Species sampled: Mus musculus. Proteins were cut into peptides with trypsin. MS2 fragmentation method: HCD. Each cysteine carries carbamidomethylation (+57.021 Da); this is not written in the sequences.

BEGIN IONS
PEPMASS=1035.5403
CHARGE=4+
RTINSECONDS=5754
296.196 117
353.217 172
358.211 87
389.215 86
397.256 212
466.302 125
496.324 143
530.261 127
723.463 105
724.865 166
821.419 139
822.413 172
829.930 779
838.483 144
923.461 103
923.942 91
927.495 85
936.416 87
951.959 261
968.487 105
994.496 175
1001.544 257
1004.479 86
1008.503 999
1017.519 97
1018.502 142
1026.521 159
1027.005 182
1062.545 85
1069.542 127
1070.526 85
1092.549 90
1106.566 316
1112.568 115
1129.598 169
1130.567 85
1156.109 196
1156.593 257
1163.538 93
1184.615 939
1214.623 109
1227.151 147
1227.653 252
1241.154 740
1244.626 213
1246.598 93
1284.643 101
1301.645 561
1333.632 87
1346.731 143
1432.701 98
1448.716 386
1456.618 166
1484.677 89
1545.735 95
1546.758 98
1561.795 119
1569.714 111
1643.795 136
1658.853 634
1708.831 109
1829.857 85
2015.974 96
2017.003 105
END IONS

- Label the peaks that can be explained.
    397.256 y3 +HLK
  496.324 y4 +V
  723.463 y6 +NI
  838.483 y7 +D
  1001.544 y8 +Y
  1129.598 y9 +Q
  1244.626 y10 +D
  1301.645 y11 +G
  1448.716 y12 +F
  724.865 y12(2+)
  1561.795 y13 +L
  1658.853 y14 +P
  829.930 y14(2+)
  1069.542 b11
  1432.701 b14 +YEA
  1708.831 b16 +IY
  923.461 b17(2+) +H
  951.959 b18(2+) +G
  2015.974 b19 +I
  1008.503 b19(2+)
  1106.566 b21(2+) +PV
  1156.109 b22(2+) +V
  1184.615 b23(2+) +G
  1241.154 b24(2+) +I
  1112.568 y9-NH3
  1284.643 y11-NH3
  821.419 y14-NH3(2+)
  296.196 PVV internal
  353.217 PVVG internal
  358.211 PLF internal
  466.302 PVVGI internal
  530.261 PLFGD internal

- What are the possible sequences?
  AFITHGGTNGIYEAIYHGIPVVGIPLFGDQYDNIVHLK
Certainty: very high, 99%

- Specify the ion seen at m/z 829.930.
  At m/z 829.930 the ion is y14(2+), which denotes the last 14 residues (PLFGDQYDNIVHLK), charge 2+.

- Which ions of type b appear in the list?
  b11, b14, b16, b17, b18, b19, b21, b22, b23 and b24.